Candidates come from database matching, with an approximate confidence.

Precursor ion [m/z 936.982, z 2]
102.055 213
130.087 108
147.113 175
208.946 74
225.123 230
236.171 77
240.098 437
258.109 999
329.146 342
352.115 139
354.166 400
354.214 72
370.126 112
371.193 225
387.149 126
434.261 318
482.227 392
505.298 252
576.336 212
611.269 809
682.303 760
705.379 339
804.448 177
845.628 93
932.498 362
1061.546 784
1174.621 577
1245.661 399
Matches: {"QLEQEALEQVEAASSLK": 0.98}
Mods: none
Molecular formula: C79H133N21O31
Monoisotopic mass: 1871.9476 Da
Intensity explained: 94%
Backbone bonds with an ion: 11 of 16
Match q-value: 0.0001
Taxon: Bacillus subtilis
Neutral mass: 1871.949 Da
Residues the ladder does not order: Q1-E3, Q4-E5, S14-L16
Fragment matches: 102.055 -> Imm-E | 130.087 -> y1-17 | 147.113 -> y1 | 225.123 -> b2-17 | 240.098 -> internal EQ-18 | 258.109 -> internal EQ | 329.146 -> internal QEA | 354.166 -> b3-17 | 371.193 -> b3 | 387.149 -> internal EQE | 434.261 -> y4 | 482.227 -> b4-17 | 505.298 -> y5 | 576.336 -> y6 | 611.269 -> b5-17 | 682.303 -> b6-17 | 705.379 -> y7 | 804.448 -> y8 | 932.498 -> y9 | 1061.546 -> y10 | 1174.621 -> y11 | 1245.661 -> y12

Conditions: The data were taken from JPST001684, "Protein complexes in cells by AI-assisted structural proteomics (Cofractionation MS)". Sample from Bacillus subtilis subsp. subtilis str. 168. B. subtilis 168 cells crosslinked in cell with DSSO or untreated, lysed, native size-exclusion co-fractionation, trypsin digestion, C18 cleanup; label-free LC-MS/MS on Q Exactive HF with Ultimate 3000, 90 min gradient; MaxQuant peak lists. Recorded for this sample: strain: 168. The protease used was trypsin.